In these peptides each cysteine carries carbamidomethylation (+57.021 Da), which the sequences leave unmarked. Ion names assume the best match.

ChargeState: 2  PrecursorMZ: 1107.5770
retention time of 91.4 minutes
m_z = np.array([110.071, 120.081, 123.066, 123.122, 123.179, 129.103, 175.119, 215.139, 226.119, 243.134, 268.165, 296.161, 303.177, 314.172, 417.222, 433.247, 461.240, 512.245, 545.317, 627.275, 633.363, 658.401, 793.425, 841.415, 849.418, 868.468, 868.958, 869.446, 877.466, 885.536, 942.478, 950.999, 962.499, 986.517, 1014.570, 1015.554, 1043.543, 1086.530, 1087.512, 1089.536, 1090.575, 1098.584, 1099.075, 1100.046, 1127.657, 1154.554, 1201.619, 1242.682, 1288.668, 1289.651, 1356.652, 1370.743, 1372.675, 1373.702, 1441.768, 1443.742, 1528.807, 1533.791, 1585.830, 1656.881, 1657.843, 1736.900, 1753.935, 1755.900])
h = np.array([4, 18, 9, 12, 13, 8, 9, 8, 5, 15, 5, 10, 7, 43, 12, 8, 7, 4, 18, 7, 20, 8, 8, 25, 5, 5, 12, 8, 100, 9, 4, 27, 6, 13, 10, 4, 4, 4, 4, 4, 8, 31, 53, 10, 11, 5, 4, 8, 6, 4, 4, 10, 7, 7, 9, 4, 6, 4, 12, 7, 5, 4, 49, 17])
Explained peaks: 120.081 [immonium F], 175.119 [y1], 215.139 [a2], 226.119 [int. PAG], 243.134 [b2], 296.161 [b3-H2O], 303.177 [y2], 314.172 [b3], 417.222 [y3], 433.247 [a4], 461.240 [b4], 512.245 [int. PAGSAQ], 545.317 [y4], 658.401 [y5], 793.425 [y14(2+)], 868.468 [y16-H2O(2+)], 868.958 [y16-NH3(2+)], 877.466 [y16(2+)], 885.536 [y7], 942.478 [y17-NH3(2+)], 950.999 [y17(2+)], 986.517 [y18(2+)], 1014.570 [y8], 1087.512 [b11], 1098.584 [precursor-H2O(2+)], 1099.075 [precursor-NH3(2+)], 1127.657 [y9], 1242.682 [y10], 1370.743 [y11], 1441.768 [y12], 1528.807 [y13], 1585.830 [y14], 1656.881 [y15], 1736.900 [y16-NH3], 1753.935 [y16]
Top candidate: ELAFPAGSAQDIENLIKNQR
Confidence in the match: 0.99
Also possible: -
Molecular formula: C96H156N28O32 | Mass error: -2.1 ppm | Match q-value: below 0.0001 | Precursor neutral mass: 2213.139 Da

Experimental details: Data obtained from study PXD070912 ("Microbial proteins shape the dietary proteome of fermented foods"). Experimental condition: material: tempeh; extract: SDS lysate, S-Trap tryptic peptides. Digestion: trypsin. Measured on Orbitrap Exploris 480 (HCD).